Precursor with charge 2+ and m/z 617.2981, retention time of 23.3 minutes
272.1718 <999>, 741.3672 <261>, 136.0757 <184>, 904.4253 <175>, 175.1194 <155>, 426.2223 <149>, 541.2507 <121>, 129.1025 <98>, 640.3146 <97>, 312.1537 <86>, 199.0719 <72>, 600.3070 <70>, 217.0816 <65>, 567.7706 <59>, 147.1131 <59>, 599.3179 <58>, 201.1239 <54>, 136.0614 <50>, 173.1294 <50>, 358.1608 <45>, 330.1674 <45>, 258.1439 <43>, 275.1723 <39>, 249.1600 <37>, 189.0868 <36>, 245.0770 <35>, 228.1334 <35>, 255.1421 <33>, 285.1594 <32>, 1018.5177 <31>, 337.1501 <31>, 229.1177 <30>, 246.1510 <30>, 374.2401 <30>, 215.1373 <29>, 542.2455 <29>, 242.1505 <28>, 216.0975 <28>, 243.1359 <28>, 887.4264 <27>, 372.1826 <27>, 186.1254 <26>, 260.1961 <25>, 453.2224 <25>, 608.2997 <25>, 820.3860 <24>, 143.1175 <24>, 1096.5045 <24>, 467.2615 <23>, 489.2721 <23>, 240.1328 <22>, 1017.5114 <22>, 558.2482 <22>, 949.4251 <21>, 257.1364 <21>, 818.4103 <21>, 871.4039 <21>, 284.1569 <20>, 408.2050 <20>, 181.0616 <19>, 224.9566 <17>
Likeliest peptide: ESIYTVDGGHR (50%); else ESLYTVDGGHR (50%)
Mass alone cannot separate the I and L versions.
Matched peaks (first sequence): 136.0757 (immonium Y); 175.1194 (y1); 189.0868 (a2); 199.0719 (b2-H2O); 217.0816 (b2); 312.1537 (b3-H2O); 330.1674 (b3); 426.2223 (y4); 541.2507 (y5); 608.2997 (parent-H2O++); 640.3146 (y6); 741.3672 (y7); 904.4253 (y8); 1017.5114 (y9)

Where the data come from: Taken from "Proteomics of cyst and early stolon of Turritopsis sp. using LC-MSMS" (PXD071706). Digestion was done with trypsin. The fragmentation method was HCD, and the measurements were made on LTQ Orbitrap.